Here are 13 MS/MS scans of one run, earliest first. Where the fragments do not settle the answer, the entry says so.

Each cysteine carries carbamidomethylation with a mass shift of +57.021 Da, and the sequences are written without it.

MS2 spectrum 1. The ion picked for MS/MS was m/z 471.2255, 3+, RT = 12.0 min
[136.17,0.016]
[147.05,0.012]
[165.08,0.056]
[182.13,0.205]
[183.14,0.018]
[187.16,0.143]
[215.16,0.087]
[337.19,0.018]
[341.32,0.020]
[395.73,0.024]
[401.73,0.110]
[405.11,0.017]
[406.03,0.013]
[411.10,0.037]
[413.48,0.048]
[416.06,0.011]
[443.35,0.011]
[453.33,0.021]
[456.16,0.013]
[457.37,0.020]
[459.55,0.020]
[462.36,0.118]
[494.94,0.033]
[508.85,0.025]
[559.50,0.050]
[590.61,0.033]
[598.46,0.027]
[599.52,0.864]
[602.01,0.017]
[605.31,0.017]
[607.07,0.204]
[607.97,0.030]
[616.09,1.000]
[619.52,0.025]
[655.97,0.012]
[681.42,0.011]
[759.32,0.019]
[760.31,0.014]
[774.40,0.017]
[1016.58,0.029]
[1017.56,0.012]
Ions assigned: 182.13 y1+; 187.16 a2+; 215.16 b2+; 401.73 b8++; 459.55 b9++; 559.50 b11++; 599.52 y11++; 607.07 b12-H2O++; 616.09 b12++
First choice: TITGAQTEDEAIY
Certainty: very likely, 90%
Formula: C60H94N14O25 | Bonds covered: 5 of 12 | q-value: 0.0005 | Order not shown by the fragments: T1-I2, T3-E8, E10-A11

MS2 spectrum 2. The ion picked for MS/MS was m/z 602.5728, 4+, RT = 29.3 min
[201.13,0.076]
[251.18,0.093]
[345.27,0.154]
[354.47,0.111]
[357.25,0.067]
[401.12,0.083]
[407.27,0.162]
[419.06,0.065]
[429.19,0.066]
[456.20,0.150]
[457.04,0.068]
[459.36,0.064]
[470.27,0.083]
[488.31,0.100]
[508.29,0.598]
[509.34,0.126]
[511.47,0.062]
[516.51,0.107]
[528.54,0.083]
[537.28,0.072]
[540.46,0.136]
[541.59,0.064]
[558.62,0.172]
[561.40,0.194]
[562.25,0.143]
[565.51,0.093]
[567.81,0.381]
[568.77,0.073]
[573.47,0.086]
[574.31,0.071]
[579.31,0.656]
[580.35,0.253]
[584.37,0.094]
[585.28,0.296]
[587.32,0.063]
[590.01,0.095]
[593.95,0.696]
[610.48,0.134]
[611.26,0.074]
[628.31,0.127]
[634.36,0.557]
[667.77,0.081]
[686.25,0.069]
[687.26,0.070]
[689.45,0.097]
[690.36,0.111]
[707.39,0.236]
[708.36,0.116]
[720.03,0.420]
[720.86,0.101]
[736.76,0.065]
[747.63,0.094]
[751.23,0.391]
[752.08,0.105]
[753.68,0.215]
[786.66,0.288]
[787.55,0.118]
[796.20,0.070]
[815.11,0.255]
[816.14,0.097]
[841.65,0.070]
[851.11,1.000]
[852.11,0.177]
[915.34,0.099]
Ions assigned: 201.13 b2+; 251.18 y2+; 407.27 y3+; 508.29 y4+; 509.34 y4+ iso1; 567.81 b15+++; 579.31 y5+; 580.35 y5+ iso1; 690.36 y6-NH3+; 707.39 y6+; 708.36 y6+ iso1; 720.03 b19+++; 747.63 y13++; 751.23 b13++; 786.66 b14++ or b7+; 851.11 b15++; 915.34 b16++
First choice: SITVRTKKQELSEAEQATRTM
Certainty: near certain, 99%
Formula: C99H175N31O36S | Bonds covered: 8 of 20 | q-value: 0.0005 | Protein: Complement C3 (C3, P01024) | Order not shown by the fragments: S1-I2, T3-K8, Q9-E13, A14-E15, T20-M21

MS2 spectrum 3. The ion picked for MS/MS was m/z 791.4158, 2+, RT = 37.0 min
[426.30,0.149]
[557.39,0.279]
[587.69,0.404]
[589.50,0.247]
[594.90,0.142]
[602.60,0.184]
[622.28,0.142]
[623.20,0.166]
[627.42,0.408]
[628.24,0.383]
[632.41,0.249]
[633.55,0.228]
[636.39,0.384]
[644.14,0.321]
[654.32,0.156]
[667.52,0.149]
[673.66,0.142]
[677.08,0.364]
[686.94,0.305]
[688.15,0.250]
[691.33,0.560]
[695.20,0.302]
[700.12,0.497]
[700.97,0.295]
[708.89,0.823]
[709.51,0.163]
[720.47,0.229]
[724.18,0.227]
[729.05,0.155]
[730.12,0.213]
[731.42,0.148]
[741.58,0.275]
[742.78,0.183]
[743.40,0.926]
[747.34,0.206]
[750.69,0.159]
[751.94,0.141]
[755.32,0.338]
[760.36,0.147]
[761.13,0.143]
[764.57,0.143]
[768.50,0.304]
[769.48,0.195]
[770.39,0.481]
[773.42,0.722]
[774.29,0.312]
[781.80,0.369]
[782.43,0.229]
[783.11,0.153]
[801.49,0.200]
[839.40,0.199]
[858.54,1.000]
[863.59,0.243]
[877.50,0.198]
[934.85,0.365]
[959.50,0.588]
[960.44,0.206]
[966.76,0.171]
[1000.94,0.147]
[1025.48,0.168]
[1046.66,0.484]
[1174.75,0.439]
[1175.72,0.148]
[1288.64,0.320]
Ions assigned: 426.30 b4-H2O+; 557.39 b5+; 623.20 y5+; 627.42 b6-NH3+; 644.14 b6+; 708.89 b13++; 724.18 y6+; 743.40 b7+; 782.43 precursor-H2O++; 839.40 y7+; 858.54 b8+; 959.50 b9+; 960.44 b9+ iso1; 1025.48 y9+; 1046.66 b10+; 1174.75 b11+; 1175.72 b11+ iso1; 1288.64 b12+
First choice: SRVTISVDTSKNQF
Certainty: near certain, 99%
Formula: C67H112N20O24 | Bonds covered: 9 of 13 | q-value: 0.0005 | Order not shown by the fragments: S1-I5

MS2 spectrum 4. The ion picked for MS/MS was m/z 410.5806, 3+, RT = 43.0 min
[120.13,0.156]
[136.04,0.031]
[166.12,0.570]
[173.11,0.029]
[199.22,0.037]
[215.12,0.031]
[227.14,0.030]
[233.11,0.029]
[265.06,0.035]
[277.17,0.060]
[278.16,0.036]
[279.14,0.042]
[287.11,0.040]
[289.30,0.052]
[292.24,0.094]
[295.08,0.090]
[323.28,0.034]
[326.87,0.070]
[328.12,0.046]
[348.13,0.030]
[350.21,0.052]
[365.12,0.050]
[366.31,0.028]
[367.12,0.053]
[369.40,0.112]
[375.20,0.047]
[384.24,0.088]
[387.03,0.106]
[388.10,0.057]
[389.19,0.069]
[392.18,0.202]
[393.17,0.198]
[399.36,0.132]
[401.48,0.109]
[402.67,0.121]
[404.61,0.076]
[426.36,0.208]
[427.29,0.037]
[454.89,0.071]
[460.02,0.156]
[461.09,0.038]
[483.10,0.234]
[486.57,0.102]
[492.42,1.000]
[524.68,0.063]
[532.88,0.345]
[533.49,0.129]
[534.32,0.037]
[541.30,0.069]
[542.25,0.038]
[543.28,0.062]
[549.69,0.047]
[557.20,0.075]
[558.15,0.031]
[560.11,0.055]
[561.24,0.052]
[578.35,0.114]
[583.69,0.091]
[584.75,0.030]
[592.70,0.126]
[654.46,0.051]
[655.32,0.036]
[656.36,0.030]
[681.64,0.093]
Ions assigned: 120.13 immonium F; 166.12 y1+; 265.06 y2+; 402.67 y7++; 426.36 b4+; 427.29 b4+ iso1; 532.88 b10++; 578.35 y5+
First choice: KLAIPEGKQVF
Certainty: near certain, 99%
Formula: C58H96N14O15 | Bonds covered: 4 of 10 | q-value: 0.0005 | Protein: Apolipoprotein B-100 (APOB, P04114) | Order not shown by the fragments: K1-I4, P5-E6, G7-Q9

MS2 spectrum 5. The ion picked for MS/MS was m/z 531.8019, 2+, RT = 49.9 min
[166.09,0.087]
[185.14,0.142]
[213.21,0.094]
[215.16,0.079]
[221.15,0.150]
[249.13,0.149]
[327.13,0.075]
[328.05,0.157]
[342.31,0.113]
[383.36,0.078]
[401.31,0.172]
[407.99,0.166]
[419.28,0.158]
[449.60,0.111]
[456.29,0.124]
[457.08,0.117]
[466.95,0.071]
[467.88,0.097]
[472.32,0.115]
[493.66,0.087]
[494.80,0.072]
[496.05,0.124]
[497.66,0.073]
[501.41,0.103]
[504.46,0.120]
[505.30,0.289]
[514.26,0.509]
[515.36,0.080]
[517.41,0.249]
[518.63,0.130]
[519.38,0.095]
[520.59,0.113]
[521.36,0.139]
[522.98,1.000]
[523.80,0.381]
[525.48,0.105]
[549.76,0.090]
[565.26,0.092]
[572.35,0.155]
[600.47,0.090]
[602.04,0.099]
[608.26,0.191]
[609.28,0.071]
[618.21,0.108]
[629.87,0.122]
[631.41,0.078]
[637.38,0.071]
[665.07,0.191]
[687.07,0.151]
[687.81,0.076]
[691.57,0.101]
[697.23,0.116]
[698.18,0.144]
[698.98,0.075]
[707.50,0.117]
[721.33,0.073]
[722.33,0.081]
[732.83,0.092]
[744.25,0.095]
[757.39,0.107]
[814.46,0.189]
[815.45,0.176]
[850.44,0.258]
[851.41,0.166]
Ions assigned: 166.09 y1+; 185.14 a2+; 213.21 b2+; 342.31 b3+; 514.26 a5+; 521.36 y4+; 522.98 precursor-H2O++; 608.26 y5+; 609.28 y5+ iso1; 721.33 y6+; 850.44 y7+; 851.41 y7+ iso1
First choice: LVEISRAQF
Certainty: near certain, 99%
Formula: C48H79N13O14 | Bonds covered: 5 of 8 | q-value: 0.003 | Protein: Alpha-2-HS-glycoprotein (AHSG, P12763) | Order not shown by the fragments: L1-V2, R6-Q8

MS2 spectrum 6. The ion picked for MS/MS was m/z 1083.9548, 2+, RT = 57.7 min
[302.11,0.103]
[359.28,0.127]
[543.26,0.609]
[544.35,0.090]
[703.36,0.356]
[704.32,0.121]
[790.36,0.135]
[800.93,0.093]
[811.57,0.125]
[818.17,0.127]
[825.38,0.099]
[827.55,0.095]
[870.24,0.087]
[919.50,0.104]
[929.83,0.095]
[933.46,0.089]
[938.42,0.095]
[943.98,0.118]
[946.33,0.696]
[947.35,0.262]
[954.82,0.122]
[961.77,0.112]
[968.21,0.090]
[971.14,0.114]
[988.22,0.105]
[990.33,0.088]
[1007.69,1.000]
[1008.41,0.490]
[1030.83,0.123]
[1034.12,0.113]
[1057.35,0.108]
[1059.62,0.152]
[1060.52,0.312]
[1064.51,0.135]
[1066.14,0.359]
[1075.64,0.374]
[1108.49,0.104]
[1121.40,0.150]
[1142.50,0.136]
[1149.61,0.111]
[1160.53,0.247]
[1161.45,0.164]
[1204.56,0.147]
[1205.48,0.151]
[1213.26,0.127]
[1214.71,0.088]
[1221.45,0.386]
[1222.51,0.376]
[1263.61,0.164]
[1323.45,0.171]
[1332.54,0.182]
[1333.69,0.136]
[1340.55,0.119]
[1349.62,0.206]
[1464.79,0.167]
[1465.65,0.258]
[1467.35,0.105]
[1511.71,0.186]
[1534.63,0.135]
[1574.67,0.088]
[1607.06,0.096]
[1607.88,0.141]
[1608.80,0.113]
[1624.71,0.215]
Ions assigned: 302.11 y2+; 359.28 y3+; 543.26 y5+; 544.35 y5+ iso1; 703.36 y6+; 704.32 y6+ iso1; 790.36 b7-NH3+; 818.17 y7+; 919.50 b8-NH3+; 946.33 y8+; 947.35 y8+ iso1; 990.33 b9-NH3+; 1007.69 b9+; 1059.62 y9+; 1108.49 b10+; 1142.50 y10-H2O+; 1160.53 y10+; 1161.45 y10+ iso1; 1204.56 b11-NH3+; 1221.45 b11+; 1222.51 b11+ iso1; 1332.54 b12-NH3+; 1333.69 b12-NH3+ iso1; 1349.62 b12+; 1464.79 b13+; 1624.71 b14+
First choice: QMSCSGREATLQDCPSGPW
Certainty: near certain, 99%
Formula: C87H135N27O32S3 | Bonds covered: 8 of 18 | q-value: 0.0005 | Protein: CD5 antigen-like (CD5L, O43866) | Order not shown by the fragments: Q1-A9, P15-S16, P18-W19

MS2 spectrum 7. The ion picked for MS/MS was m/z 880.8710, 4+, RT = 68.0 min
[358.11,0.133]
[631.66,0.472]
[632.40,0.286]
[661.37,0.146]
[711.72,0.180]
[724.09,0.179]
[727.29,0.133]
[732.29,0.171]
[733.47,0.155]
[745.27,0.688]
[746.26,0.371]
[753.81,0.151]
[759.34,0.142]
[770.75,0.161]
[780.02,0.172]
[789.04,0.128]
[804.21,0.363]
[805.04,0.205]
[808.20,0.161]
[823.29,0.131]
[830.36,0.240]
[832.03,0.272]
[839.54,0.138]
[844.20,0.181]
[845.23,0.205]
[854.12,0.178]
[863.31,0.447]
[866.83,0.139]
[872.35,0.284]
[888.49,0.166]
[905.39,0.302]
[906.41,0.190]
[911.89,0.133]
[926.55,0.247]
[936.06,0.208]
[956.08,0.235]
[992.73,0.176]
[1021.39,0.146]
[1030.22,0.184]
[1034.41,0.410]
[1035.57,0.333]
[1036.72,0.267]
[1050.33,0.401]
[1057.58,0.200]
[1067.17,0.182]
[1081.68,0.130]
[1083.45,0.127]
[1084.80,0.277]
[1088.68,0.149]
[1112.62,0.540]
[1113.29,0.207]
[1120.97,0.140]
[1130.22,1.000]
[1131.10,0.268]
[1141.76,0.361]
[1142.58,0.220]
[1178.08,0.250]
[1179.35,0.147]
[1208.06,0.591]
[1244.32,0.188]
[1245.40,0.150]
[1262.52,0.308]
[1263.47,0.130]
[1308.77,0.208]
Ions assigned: 631.66 y10++; 727.29 y6-H2O+; 745.27 y6+; 804.21 b15++; 905.39 y7+; 906.41 y7+ iso1; 1034.41 y8+; 1050.33 b19++; 1120.97 b20-H2O++; 1130.22 b20++; 1244.32 b22++; 1262.52 y10+; 1263.47 y10+ iso1; 1308.77 b23++
First choice: VSACQ[Deamidated]AAGGHVEPWRNETFCPMECPQNSHY
Certainty: long shot, 35%
Could also be: VSACQAAGGHVEPWRN[Deamidated]ETFCPMECPQNSHY, long shot, 35%

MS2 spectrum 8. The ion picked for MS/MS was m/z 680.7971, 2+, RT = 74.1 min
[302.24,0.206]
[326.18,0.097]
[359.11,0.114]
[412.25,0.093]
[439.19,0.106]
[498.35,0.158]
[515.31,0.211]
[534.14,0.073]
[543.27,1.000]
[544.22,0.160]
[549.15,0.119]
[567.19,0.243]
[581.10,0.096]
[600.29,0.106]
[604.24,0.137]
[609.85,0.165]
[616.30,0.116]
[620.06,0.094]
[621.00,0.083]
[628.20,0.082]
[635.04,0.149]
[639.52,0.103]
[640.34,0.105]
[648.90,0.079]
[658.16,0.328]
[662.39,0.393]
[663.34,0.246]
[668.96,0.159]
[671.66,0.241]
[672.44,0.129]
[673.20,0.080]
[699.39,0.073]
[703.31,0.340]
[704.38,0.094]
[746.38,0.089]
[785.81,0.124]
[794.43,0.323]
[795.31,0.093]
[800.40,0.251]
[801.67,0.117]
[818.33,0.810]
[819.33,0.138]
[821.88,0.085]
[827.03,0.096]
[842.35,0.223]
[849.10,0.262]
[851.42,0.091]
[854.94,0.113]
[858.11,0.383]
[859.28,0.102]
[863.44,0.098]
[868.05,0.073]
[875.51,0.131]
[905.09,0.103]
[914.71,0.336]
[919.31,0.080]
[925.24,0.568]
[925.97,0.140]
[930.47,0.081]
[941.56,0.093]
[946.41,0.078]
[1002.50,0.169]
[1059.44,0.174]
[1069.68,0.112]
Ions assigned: 302.24 y2+ or b3+; 359.11 y3+; 515.31 a5+; 543.27 y5+ or b5+; 640.34 b6-H2O+; 671.66 precursor-H2O++; 703.31 y6+; 704.38 y6+ iso1; 800.40 b7-H2O+ or y7-H2O+; 818.33 y7+; 819.33 y7+ iso1; 946.41 y8+; 1002.50 b9+; 1059.44 y9+ or b10+
First choice: EATLQDCPSGPW
Certainty: near certain, 99%
Formula: C58H85N15O21S | Bonds covered: 4 of 11 | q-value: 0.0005 | Protein: CD5 antigen-like (CD5L, O43866) | Order not shown by the fragments: E1-L4, C7-S9, G10-W12

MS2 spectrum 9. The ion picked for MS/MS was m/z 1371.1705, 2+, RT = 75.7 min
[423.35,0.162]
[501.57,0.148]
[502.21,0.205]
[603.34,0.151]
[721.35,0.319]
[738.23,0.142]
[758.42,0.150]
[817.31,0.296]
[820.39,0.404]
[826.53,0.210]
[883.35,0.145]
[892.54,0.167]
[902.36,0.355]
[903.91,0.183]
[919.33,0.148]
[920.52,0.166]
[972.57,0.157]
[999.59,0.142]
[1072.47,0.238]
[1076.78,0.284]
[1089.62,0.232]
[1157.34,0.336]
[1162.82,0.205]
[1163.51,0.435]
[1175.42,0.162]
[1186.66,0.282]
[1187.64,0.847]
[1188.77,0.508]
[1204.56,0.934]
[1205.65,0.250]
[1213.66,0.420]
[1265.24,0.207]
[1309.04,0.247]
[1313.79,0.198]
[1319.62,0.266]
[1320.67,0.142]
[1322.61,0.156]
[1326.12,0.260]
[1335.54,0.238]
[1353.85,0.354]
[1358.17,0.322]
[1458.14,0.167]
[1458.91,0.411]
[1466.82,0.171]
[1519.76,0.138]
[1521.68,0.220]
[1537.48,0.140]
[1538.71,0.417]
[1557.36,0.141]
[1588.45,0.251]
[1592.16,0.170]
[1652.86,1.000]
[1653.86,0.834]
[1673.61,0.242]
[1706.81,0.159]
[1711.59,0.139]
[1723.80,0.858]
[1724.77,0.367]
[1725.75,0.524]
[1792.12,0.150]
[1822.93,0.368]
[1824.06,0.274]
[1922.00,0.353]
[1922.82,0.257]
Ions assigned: 501.57 y4+; 721.35 b7+; 758.42 y6+; 820.39 b8+; 919.33 b9+; 1076.78 y10+; 1089.62 b11+; 1162.82 y22++; 1186.66 y11-H2O+; 1187.64 y11-NH3+; 1188.77 y11-NH3+ iso1; 1204.56 y11+; 1205.65 y11+ iso1; 1319.62 y12+; 1320.67 y12+ iso1; 1466.82 y13+; 1519.76 b15-H2O+; 1537.48 b15+; 1652.86 y15+; 1653.86 y15+ iso1; 1706.81 y16-NH3+; 1723.80 y16+; 1724.77 y16+ iso1; 1822.93 y17+; 1824.06 y17+ iso1; 1922.00 y18+; 1922.82 y18+ iso1
First choice: CGVTTSDVVVAGEFDQGSSSEKIQKL
Certainty: very likely, 90%
Formula: C115H189N31O44S | Bonds covered: 12 of 25 | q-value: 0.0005 | Protein: Chymotrypsinogen A (P00766) | Order not shown by the fragments: C1-T4, T5-D7, G12-E13, G17-S20, E21-K22, I23-L26

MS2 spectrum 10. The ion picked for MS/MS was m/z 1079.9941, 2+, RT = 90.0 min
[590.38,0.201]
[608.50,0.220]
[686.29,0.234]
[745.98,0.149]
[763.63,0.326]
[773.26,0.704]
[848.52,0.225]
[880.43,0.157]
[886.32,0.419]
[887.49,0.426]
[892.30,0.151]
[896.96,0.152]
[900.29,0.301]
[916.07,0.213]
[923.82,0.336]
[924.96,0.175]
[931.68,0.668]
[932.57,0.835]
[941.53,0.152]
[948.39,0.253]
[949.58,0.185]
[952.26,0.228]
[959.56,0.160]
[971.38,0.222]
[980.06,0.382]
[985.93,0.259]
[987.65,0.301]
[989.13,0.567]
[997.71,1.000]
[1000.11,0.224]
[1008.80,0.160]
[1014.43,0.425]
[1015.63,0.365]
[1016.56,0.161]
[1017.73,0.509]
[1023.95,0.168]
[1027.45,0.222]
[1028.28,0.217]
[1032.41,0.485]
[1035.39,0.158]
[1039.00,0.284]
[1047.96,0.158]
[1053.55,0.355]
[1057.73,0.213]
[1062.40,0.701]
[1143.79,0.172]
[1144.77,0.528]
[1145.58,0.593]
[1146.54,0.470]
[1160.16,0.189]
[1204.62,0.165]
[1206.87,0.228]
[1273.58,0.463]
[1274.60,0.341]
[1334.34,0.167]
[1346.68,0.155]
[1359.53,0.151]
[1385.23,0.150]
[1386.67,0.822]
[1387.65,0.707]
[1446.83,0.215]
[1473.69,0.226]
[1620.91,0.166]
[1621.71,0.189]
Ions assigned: 686.29 y6+; 773.26 y7+; 886.32 y8+; 1014.43 y9+; 1032.41 b9+; 1145.58 b10+; 1146.54 b10+ iso1; 1273.58 b11+; 1274.60 b11+ iso1; 1386.67 b12+; 1387.65 b12+ iso1; 1473.69 b13+
First choice: RTLN[Deamidated]QSSDELQLSM[Oxidation]GNAMF
Certainty: toss-up, 50%
Could also be: RTLNQ[Deamidated]SSDELQLSM[Oxidation]GNAMF, long shot, 25%; RTLN[Deamidated]QSSDELQLSMGNAM[Oxidation]F, long shot, 5%
Protein: Alpha-1-antichymotrypsin (SERPINA3, P01011)

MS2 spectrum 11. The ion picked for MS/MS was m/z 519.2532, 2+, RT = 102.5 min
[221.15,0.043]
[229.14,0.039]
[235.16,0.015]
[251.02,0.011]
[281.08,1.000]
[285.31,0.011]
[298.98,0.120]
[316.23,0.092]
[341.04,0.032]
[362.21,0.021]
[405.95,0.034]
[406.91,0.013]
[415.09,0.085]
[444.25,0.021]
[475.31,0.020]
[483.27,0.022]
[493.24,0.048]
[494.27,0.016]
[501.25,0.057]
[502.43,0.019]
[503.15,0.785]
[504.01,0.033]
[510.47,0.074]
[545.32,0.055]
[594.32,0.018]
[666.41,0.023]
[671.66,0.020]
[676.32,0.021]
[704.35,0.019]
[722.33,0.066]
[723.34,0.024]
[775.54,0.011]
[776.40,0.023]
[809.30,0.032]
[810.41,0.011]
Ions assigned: 229.14 b2+; 316.23 b3+; 362.21 y3+; 444.25 b4+; 493.24 y4+; 494.27 y4+ iso1; 510.47 precursor-H2O++; 545.32 b5+; 676.32 b6+; 722.33 y6+; 723.34 y6+ iso1; 809.30 y7+; 810.41 y7+ iso1
First choice: LDSQTMMVL
Certainty: very likely, 90%
Formula: C43H76N10O15S2 | Bonds covered: 5 of 8 | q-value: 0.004 | Protein: Alpha-1-antichymotrypsin (SERPINA3, P01011) | Order not shown by the fragments: L1-D2, M7-L9

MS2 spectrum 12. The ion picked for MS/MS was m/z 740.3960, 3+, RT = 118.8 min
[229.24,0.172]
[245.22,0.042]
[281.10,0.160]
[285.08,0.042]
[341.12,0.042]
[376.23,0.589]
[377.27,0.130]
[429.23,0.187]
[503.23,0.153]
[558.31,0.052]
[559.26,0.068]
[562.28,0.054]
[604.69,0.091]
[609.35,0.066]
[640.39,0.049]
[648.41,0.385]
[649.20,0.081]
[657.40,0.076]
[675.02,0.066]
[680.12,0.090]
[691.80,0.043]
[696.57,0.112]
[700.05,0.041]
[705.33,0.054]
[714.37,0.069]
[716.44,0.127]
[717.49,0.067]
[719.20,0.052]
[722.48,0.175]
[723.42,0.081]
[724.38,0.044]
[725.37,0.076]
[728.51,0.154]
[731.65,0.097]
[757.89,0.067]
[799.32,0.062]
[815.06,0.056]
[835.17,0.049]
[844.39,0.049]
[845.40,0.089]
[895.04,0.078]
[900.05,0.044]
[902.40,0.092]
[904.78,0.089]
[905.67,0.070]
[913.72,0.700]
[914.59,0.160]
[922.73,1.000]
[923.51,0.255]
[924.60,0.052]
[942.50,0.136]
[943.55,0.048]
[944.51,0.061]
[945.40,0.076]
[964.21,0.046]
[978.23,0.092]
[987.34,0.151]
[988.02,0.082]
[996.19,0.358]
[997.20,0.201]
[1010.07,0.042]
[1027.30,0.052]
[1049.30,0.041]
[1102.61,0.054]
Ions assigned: 229.24 y2+; 376.23 y3+; 377.27 y3+ iso1; 429.23 b4+; 562.28 y5+; 716.44 y7+; 717.49 y7+ iso1; 725.37 b7-NH3+; 845.40 y17++; 913.72 b19-H2O++; 922.73 b19++; 942.50 b9+; 943.55 b9+ iso1; 996.19 b20++
First choice: WGQGTLVTVSSASTKGPSVFPL
Certainty: very likely, 90%
Formula: C101H159N25O31 | Bonds covered: 7 of 21 | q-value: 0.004 | Protein: Immunoglobulin gamma-1 heavy chain (P0DOX5) | Order not shown by the fragments: W1-G4, L6-V9, S10-K15, G16-P17, S18-V19, P21-L22

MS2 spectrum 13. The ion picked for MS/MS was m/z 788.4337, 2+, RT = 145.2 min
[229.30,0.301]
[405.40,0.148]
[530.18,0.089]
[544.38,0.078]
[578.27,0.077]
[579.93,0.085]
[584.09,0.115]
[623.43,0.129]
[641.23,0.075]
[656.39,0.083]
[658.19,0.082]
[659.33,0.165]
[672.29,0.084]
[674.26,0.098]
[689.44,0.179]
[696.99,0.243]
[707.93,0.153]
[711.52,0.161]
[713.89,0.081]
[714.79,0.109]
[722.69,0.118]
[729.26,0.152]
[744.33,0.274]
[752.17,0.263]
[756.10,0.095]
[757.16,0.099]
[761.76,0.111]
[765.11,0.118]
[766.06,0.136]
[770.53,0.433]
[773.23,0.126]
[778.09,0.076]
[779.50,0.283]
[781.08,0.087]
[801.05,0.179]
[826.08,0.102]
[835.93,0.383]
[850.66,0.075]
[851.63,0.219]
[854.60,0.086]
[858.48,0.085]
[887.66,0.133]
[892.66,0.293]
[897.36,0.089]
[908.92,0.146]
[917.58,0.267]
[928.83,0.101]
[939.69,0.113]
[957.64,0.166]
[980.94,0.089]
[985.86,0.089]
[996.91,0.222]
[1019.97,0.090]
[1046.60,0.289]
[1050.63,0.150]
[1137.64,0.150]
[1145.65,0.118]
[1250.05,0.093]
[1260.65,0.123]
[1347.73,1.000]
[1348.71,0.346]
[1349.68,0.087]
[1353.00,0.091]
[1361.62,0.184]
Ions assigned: 229.30 y2+; 530.18 b5+; 641.23 b6-H2O+; 659.33 b6+; 689.44 y6+; 779.50 precursor-H2O++; 917.58 y8+; 1046.60 y9+; 1137.64 b10+; 1145.65 y10+; 1260.65 y11+; 1347.73 b12+; 1348.71 b12+ iso1; 1361.62 y12+
First choice: TLTDVEN[Deamidated]LHLPLPL
Certainty: very likely, 95%
Formula: C72H118N16O23 | Bonds covered: 8 of 13 | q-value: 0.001 | Protein: Beta-casein (CSN2, P02666) | Order not shown by the fragments: T1-L2, N7-L8, H9-L10, P11-L12, P13-L14

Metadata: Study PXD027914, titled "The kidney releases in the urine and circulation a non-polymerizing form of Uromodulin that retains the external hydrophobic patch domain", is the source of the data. The analysed material came from Homo sapiens. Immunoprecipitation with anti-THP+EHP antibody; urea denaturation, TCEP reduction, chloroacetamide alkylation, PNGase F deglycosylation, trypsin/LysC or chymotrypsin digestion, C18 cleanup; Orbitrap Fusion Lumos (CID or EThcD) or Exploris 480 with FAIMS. Recorded for this sample: method: Orbitrap Fusion Lumos, chymotrypsin digest, CID. The enzyme used for digestion was chymotrypsin. Tandem mass spectra were obtained by CID. Low-resolution MS/MS; allow 0.5 m/z on fragment masses.